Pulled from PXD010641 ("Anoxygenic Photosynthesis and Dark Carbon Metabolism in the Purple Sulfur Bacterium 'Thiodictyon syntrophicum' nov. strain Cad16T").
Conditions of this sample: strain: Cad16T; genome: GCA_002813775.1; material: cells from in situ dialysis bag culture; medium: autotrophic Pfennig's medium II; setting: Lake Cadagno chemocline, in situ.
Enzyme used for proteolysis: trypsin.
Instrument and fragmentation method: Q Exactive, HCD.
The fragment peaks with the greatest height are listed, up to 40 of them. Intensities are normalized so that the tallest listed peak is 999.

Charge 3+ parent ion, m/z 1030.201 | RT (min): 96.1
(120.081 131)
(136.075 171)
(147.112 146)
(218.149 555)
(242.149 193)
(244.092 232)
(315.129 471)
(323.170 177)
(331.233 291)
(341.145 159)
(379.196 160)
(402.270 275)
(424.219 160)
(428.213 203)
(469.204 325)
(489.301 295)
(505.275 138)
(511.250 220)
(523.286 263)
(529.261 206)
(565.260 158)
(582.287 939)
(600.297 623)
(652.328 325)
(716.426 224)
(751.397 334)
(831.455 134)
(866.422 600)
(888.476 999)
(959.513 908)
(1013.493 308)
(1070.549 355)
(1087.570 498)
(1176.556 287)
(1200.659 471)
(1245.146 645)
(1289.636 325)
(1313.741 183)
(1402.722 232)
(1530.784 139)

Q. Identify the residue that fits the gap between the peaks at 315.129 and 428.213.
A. Between the peaks lies a gap of 113.084, matching leucine or isoleucine (L/I), for which the residue mass is 113.084.

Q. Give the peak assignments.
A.
- 888.476: y9
- 582.287: b6-H2O
- 959.513: y10
- 1245.146: y23++
- 600.297: b6
- 218.149: y2
- 1087.570: y11
- 1200.659: y12
- 315.129: b3
- 1070.549: y11-NH3
- 652.328: int. PPQTVE
- 489.301: y5
- 331.233: y3
- 402.270: y4
- 523.286: int. PPQTV
- 244.092: int. DQ
- 716.426: y7
- 511.250: b5-H2O
- 529.261: b5
- 428.213: b4
- 242.149: int. QL
- 1313.741: y13
- 323.170: int. PPQ
- 136.075: imm Y
- 424.219: int. FYI
- 147.112: y1
- 831.455: y8
- 120.081: imm F

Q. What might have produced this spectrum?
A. {"ADQLTAPPQTVEVDFYIIQAGDNLSAIAK": "99%"}

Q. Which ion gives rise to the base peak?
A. Peak at m/z 888.476, assigned y9: the last 9 residues (GDNLSAIAK), charge 1+.

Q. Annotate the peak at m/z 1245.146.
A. The m/z 1245.146 peak is y23++, meaning the last 23 residues (PPQTVEVDFYIIQAGDNLSAIAK), charge 2+.